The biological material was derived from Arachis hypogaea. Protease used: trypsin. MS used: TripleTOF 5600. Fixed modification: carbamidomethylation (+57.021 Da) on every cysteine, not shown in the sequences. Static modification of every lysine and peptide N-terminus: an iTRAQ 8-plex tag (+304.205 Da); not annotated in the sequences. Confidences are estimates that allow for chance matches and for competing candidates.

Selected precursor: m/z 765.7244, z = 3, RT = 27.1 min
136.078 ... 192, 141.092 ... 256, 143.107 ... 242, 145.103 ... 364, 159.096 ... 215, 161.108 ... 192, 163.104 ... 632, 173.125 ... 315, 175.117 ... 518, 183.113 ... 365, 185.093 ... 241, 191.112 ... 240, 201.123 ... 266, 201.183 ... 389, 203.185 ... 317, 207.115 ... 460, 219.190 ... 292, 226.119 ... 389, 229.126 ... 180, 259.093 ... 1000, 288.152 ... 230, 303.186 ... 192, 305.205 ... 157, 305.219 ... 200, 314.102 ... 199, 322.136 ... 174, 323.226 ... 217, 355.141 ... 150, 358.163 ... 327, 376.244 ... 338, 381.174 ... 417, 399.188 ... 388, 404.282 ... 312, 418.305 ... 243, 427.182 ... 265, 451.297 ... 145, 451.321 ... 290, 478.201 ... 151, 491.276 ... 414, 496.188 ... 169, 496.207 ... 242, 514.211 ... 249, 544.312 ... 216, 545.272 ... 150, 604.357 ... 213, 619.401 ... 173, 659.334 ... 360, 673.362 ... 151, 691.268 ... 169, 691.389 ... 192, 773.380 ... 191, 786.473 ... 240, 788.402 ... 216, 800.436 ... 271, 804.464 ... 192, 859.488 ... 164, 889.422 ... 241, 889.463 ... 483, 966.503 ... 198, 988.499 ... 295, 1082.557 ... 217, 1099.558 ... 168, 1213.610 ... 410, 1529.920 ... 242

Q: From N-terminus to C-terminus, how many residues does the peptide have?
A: Its length is 17 residues.

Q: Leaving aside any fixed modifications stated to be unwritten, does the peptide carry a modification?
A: Yes, modified as follows: deamidation on N2.

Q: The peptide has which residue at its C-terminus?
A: Arginine (R)

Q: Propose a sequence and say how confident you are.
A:
#1 AN(+0.98)LSIYDPQVTEDQIQR (0.99)

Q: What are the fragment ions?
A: 136.078 imm Y, 175.117 y1, 376.244 b1, 491.276 b2, 544.312 y4, 604.357 b3, 659.334 y5, 691.389 b4, 786.473 b5-H2O, 788.402 y6, 804.464 b5, 889.422 y7, 988.499 y8, 1082.557 b7, 1099.558 y9-NH3, 1213.610 y10